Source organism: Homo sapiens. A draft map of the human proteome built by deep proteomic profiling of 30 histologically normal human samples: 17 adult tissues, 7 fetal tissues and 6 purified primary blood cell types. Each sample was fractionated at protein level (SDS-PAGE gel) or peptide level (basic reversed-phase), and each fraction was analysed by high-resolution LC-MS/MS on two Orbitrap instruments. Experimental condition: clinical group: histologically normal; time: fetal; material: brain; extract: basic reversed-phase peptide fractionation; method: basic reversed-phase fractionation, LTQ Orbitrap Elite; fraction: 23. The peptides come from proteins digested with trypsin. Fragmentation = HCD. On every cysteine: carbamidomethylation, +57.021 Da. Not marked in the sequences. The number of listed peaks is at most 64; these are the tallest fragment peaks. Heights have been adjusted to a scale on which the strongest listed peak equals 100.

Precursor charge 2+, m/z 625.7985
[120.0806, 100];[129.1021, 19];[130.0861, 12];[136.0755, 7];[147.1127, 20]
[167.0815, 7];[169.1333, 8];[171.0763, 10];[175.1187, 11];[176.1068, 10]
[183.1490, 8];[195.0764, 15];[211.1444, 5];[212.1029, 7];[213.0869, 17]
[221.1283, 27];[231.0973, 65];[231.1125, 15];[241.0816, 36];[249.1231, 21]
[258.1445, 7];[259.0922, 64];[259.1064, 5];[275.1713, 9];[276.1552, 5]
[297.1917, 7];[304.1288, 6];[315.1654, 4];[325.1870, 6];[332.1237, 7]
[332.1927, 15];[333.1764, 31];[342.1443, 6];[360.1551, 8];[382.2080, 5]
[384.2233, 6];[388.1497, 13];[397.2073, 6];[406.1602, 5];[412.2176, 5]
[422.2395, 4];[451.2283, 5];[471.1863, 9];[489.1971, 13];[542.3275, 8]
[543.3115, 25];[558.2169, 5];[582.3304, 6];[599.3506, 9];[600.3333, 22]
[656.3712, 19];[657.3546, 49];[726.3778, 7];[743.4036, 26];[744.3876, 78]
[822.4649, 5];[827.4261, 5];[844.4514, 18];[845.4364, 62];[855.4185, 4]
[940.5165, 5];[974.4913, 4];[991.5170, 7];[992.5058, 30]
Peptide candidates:
1) EEFTSGGPLGQ(deam)K, 99%
Mods: deamidation on Q11
Chemical formula: C54H83N13O21
Theoretical neutral mass: 1249.5826 Da
Error: -0.2 ppm
Cleavages seen: 9 of 11
Protein's organism: Homo sapiens
Measured neutral mass: 1249.582 Da
Peak annotations: imm(F) at 120.0806, y_1-H2O+ at 129.1021, y_1-NH3+ at 130.0861, y_1+ at 147.1127, int(PL-CO) at 183.1490, int(PL) at 211.1444, int(GGP) at 212.1029, int(FT-CO) at 221.1283, a_2+ at 231.0973, int(FT-H2O) at 231.1125, b_2-H2O+ at 241.0816, int(FT) at 249.1231, y_2-H2O+ at 258.1445, b_2+ at 259.0922, y_2+ at 276.1552, y_3-H2O+ at 315.1654, int(GGPL) at 325.1870, y_3+ at 333.1764, b_3-H2O+ at 388.1497, int(PLGQ(deam)) at 397.2073, b_3+ at 406.1602, b_4-H2O+ at 489.1971, y_5+ at 543.3115, y_6+ at 600.3333, y_7+ at 657.3546, y_8-H2O+ at 726.3778, y_8+ at 744.3876, y_9-H2O+ at 827.4261, y_9+ at 845.4364, y_10-H2O+ at 974.4913, y_10+ at 992.5058